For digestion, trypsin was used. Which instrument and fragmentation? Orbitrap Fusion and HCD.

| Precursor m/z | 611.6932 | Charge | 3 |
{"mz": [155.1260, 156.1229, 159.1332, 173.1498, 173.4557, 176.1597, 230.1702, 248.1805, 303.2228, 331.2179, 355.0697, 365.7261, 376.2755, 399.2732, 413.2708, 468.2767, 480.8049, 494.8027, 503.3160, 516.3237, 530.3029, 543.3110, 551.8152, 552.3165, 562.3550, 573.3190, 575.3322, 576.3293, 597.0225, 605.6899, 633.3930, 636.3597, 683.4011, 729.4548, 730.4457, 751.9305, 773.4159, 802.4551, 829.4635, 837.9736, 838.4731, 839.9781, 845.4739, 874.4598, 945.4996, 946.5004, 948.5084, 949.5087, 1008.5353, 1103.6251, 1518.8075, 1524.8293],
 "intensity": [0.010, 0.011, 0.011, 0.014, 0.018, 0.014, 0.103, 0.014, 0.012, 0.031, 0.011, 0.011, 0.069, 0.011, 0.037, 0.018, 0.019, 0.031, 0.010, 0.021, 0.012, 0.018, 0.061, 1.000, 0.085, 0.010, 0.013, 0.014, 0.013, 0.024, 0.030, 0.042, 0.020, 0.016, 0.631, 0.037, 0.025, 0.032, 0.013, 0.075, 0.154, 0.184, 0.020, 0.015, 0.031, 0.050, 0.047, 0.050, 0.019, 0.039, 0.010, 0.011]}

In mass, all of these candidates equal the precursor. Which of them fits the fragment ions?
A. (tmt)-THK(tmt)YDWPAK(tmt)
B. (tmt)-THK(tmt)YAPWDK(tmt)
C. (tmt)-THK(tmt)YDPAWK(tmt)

(tmt)-THK(tmt)YDPAWK(tmt), listed as C.

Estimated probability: 99%
Peak annotations: y1 376.2755, y2 562.3550, y3 633.3930, y4 730.4457, y4^2 365.7261, y5 845.4739, y6 1008.5353, y7^2 683.4011, y8^2 751.9305, b1 331.2179, b2 468.2767, b3^2 413.2708, b4^2 494.8027, b5 1103.6251, b5^2 552.3165, b7^2 636.3597, b5-18^2 543.3110, a1 303.2228, parent-18^3 605.6899, HK(tmt)YD internal 773.4159, tag ion 230.1702